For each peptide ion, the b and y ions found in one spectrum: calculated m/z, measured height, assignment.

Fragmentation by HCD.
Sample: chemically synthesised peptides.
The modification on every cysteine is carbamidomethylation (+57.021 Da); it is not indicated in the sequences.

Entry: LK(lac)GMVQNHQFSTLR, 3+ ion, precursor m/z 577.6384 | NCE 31
175.119 26 y1
288.203 8 y2
314.207 21 b2
371.229 5 b3
389.251 3 y3
444.738 12 y7++
476.283 8 y4
502.269 5 b4
554.782 1 b9++
565.789 5 y9++
601.338 6 b5
615.323 26 y10++
623.351 19 y5
628.316 1 b10++
680.843 6 y11++
709.354 100 y12++
751.410 16 y6
809.412 29 y13++
843.439 1 b7
888.469 16 y7
1002.512 14 y8
1130.570 14 y9
1229.639 2 y10

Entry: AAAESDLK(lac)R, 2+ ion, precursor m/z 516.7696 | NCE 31
143.081 100 b2
175.119 36 y1
214.119 38 b3
302.177 2 y4++
343.161 10 b4
345.693 3 y5++
375.235 23 y2
410.214 3 y6++
430.193 1 b5
445.733 2 y7++
481.251 1 y8++
488.319 26 y3
545.220 1 b6
603.346 26 y4
658.304 1 b7
690.378 92 y5
819.421 62 y6
858.420 1 b8
890.458 57 y7
961.495 5 y8

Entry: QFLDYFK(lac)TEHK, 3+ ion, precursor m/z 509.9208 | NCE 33
147.113 20 y1
207.111 3 y3++
257.635 4 y4++
276.134 5 b2
284.172 48 y2
357.693 8 y5++
389.218 2 b3
413.214 16 y3
431.227 26 y6++
504.245 11 b4
512.759 30 y7++
514.262 63 y4
570.272 25 y8++
626.814 11 y9++
667.309 3 b5
714.378 100 y5
861.446 58 y6
1024.510 17 y7
1139.537 16 y8

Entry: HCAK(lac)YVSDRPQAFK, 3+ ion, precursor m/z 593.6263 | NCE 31
147.113 100 y1
183.113 2 y3++
294.181 29 y2
295.668 1 y5++
365.218 15 y3
373.719 16 y6++
431.233 2 y7++
474.749 3 y8++
524.283 1 y9++
590.330 9 y5
605.814 6 y10++
643.801 1 b10++
705.872 11 y11++
707.830 6 b11++
741.391 31 y12++
746.431 5 y6
861.458 3 y7
948.490 35 y8
1047.558 22 y9
1210.621 11 y10
1410.738 5 y11
1481.775 1 y12

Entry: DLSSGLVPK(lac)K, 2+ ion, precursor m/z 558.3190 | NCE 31
147.113 26 y1
229.118 45 b2
316.150 10 b3
328.721 1 y5++
347.229 10 y2
444.282 100 y3
460.204 3 b5
543.350 22 y4
573.288 6 b6
656.434 5 y5
713.456 10 y6
800.488 12 y7
887.520 27 y8
969.525 1 b9

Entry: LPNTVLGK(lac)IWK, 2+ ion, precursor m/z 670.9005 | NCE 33
147.113 25 y1
211.144 32 b2
325.187 9 b3
333.192 46 y2
426.235 8 b4
446.276 16 y3
525.303 13 b5
614.358 44 y10++
638.387 3 b6
646.392 9 y4
703.414 64 y5
816.498 100 y6
895.525 5 b8
915.566 43 y7
1008.609 3 b9
1016.614 52 y8
1130.657 57 y9
1227.710 14 y10

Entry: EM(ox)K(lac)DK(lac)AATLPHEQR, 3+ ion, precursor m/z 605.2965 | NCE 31
175.119 16 y1
277.085 13 b2
285.143 7 y4++
303.178 18 y2
333.670 39 y5++
390.212 20 y6++
396.676 1 b5++
432.194 1 b6++
432.220 11 y3
440.735 2 y7++
476.254 4 y8++
477.201 6 b3
511.773 10 y9++
518.237 2 b8++
569.279 17 y4
611.831 10 y10++
666.332 100 y5
669.344 8 y11++
769.402 22 y12++
779.416 11 y6
792.344 7 b5
820.385 3 b13++
863.382 3 b6
880.464 10 y7
934.419 2 b7
951.501 15 y8
1022.538 11 y9
1035.466 1 b8
1222.654 3 y10